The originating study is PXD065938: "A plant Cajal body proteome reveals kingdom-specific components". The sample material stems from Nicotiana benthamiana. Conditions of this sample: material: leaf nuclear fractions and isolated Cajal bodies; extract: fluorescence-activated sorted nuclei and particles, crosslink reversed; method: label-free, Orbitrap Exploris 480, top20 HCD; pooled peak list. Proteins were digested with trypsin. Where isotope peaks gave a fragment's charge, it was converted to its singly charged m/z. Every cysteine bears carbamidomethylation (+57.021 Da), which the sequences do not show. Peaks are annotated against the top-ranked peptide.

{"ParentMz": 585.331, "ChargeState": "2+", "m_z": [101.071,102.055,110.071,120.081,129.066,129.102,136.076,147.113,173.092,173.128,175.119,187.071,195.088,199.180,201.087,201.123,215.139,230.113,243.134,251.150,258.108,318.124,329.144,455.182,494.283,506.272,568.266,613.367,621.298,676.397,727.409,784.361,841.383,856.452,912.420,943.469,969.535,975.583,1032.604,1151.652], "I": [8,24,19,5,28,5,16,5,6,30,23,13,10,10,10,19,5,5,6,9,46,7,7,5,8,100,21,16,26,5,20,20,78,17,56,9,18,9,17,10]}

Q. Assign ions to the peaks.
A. 147.11 [y1 +K], 613.37 [y6], 727.41 [y7 +N], 856.45 [y8 +E], 969.54 [y9 +L], 201.12 [b2 +SL], 129.10 [y1-H2O], 173.13 [a2], 102.06 [imm E]

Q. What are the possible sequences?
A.
1. SLLENPNLAAK, probability 0.99